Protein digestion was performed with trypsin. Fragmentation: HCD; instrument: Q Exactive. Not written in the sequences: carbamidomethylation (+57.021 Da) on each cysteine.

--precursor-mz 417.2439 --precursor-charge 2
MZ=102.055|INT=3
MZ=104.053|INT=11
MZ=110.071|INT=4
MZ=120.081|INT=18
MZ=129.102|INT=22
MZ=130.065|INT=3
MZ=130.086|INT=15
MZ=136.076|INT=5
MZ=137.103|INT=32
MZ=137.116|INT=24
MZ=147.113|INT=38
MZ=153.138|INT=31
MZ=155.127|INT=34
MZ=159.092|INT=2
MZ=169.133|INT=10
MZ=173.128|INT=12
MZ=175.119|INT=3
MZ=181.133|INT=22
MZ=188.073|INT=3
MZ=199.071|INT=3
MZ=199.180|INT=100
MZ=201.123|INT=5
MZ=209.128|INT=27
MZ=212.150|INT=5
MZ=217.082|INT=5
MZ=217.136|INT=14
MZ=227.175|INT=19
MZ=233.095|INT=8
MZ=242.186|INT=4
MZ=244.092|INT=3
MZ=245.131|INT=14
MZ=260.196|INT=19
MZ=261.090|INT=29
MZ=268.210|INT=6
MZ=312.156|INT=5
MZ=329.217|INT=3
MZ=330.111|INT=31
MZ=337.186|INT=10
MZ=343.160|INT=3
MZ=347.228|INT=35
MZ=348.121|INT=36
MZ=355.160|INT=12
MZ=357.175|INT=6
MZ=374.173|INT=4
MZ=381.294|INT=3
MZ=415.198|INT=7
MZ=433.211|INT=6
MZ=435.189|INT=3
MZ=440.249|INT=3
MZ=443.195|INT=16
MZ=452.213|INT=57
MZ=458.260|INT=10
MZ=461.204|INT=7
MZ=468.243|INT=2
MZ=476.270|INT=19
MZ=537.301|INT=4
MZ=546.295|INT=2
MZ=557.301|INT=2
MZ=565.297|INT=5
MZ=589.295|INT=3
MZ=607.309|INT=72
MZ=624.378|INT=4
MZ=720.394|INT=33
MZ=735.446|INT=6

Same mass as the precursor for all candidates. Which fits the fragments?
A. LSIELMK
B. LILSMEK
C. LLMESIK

Pick C, LLMESIK. Per candidate, the matched b and y ions number 3 for A, 4 for B and 7 for C.

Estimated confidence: 0.99
Ion assignments:
102.055	Imm-E
104.053	Imm-M
129.102	y(1)-18
130.086	y(1)-17
147.113	y(1)
199.180	a(2)
227.175	b(2)
242.186	y(2)-18
260.196	y(2)
329.217	y(3)-18
330.111	internal MES-18
347.228	y(3)
348.121	internal MES
374.173	internal LME
458.260	y(4)-18
461.204	internal LMES
476.270	y(4)
589.295	y(5)-18
607.309	y(5)
720.394	y(6)